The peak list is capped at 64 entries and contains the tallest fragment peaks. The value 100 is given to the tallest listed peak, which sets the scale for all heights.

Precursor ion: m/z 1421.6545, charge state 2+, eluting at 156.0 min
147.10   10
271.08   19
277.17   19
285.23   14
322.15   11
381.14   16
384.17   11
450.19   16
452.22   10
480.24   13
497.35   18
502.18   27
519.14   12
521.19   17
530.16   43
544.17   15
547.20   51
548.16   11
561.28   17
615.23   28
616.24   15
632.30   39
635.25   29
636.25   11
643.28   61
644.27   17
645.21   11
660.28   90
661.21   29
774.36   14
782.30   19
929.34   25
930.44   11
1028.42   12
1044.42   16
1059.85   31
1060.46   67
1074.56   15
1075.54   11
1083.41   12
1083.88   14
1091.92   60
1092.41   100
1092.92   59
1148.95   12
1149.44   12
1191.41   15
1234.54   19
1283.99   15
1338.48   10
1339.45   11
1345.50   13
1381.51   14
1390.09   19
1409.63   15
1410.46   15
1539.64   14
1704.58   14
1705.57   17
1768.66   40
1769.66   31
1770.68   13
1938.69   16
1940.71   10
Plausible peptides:
* LYVGNIPFGITEEAMM(diox)DFFNAQM(ox)R (50%)
* LYVGNIPFGITEEAM(diox)MDFFNAQM(ox)R (40%)
Source protein: Splicing factor U2AF 65 kDa subunit (U2af2, P26369) | Taxon: Mus musculus | Precursor neutral mass: 2841.294 Da
Marked peaks (best match):
147.10   10 "?"
271.08   19 "?"
277.17   19 "b2"
285.23   14 "?"
322.15   11 "y2"
381.14   16 "?"
384.17   11 "?"
450.19   16 "y3"
452.22   10 "?"
480.24   13 "?"
497.35   18 "?"
502.18   27 "?"
519.14   12 "a5"
521.19   17 "y4"
530.16   43 "b5-NH3"
544.17   15 "?"
547.20   51 "b5"
548.16   11 "b5 M+1"
561.28   17 "?"
615.23   28 "?"
616.24   15 "?"
632.30   39 "a6"
635.25   29 "y5"
636.25   11 "y5 M+1"
643.28   61 "b6-NH3"
644.27   17 "b6-NH3 M+1"
645.21   11 "?"
660.28   90 "b6"
661.21   29 "b6 M+1"
774.36   14 "?"
782.30   19 "y6"
929.34   25 "y7"
930.44   11 "y7 M+1"
1028.42   12 "?"
1044.42   16 "y8"
1059.85   31 "?"
1060.46   67 "?"
1074.56   15 "b10"
1075.54   11 "b10 M+1"
1083.41   12 "?"
1083.88   14 "?"
1091.92   60 "?"
1092.41   100 "y18^2+"
1092.92   59 "?"
1148.95   12 "y19^2+"
1149.44   12 "?"
1191.41   15 "?"
1234.54   19 "y21^2+"
1283.99   15 "y22^2+"
1338.48   10 "y10"
1339.45   11 "y10 M+1"
1345.50   13 "?"
1381.51   14 "?"
1390.09   19 "?"
1409.63   15 "y11"
1410.46   15 "y11 M+1"
1539.64   14 "?"
1704.58   14 "?"
1705.57   17 "?"
1768.66   40 "y14"
1769.66   31 "y14 M+1"
1770.68   13 "?"
1938.69   16 "y16"
1940.71   10 "?"

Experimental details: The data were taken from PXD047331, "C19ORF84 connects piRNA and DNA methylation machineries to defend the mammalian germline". The specimen is from Mus musculus. Protease for the digest: trypsin. Tandem mass spectra were obtained on Orbitrap Fusion Lumos by means of HCD fragmentation. The fragment scans are low resolution (about ±0.5 m/z).